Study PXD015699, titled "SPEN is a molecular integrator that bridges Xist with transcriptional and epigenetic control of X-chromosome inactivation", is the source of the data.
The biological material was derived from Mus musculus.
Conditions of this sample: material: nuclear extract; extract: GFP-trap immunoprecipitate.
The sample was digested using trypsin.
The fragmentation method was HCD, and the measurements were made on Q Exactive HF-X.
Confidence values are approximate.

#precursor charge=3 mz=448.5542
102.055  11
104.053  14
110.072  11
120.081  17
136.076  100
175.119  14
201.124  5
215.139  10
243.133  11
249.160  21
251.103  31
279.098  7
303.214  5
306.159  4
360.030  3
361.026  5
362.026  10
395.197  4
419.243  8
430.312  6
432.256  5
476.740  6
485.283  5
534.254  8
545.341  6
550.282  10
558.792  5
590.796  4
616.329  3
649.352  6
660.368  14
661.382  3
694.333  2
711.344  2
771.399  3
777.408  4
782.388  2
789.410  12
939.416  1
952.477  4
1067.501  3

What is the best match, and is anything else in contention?
YLDYEDLERK
Match probability: 99%

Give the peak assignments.
102.06 Imm-E, 136.08 Imm-Y, 249.16 a_2, 251.10 int(DY-28), 279.10 int(DY), 303.21 y_2, 432.26 y_3, 476.74 y_7^2+, 534.25 y_8^2+, 545.34 y_4, 590.80 y_9^2+, 660.37 y_5, 771.40 y_6-18, 789.41 y_6, 952.48 y_7, 1067.50 y_8
Likely co-fragmented peptide: LEMEMEAARHEHQVMLMR (5+, m/z 449.01): 175.12 y_1, 243.13 b_2, 306.16 y_2, 419.24 y_3, 550.28 y_4, 649.35 y_5, 777.41 y_6